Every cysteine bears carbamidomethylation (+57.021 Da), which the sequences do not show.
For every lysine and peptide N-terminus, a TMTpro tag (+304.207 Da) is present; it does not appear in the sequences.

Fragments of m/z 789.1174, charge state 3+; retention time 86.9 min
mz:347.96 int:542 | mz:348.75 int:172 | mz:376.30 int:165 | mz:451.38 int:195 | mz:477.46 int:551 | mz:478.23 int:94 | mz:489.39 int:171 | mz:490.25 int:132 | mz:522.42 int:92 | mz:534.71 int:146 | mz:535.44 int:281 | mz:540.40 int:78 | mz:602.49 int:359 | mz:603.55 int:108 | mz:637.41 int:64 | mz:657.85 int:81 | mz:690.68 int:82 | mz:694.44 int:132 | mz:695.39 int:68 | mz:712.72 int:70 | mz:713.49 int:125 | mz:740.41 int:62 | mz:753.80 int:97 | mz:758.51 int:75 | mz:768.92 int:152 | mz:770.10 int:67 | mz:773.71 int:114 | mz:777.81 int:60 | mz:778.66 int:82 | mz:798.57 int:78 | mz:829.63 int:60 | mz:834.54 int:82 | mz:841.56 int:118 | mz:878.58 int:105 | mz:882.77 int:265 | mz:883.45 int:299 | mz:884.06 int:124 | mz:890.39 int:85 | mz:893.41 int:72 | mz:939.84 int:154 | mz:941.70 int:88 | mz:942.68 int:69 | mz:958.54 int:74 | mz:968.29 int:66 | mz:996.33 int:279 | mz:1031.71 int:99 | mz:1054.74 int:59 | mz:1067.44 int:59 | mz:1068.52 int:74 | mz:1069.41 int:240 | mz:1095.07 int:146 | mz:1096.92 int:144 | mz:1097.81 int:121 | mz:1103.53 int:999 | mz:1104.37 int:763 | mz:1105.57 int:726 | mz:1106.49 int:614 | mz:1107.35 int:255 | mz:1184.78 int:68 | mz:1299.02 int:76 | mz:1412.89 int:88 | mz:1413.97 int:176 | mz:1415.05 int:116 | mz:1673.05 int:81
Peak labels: {"451.38": "y1", "694.44": "y3", "347.96": "y3^2", "477.46": "y6^2", "1068.52": "y7", "712.72": "y10^2", "882.77": "y13^2", "376.30": "b1", "489.39": "b2", "602.49": "b3", "941.70": "b6", "1054.74": "b7", "1412.89": "b10", "878.58": "y5-H2O", "603.55": "b3 13C", "695.39": "y3 13C"}
Candidate: ALLPLELQDDGSDSRK
How sure: 0.99
Modified residues: only the fixed ones
Elemental formula: C90[13C]14H175N23[15N]4O34
Calculated monoisotopic mass: 2364.3146 Da
Matched intensity: 27%
Cleavages seen: 9 of 15
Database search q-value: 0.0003
Taxon: Homo sapiens

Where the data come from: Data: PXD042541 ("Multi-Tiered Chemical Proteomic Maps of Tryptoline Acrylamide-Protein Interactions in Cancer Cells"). organism=Homo sapiens. The sample: strain: Ramos; material: cells. Enzyme: trypsin. Peptide fragmentation: CID. Fragment tolerance: 0.5 m/z.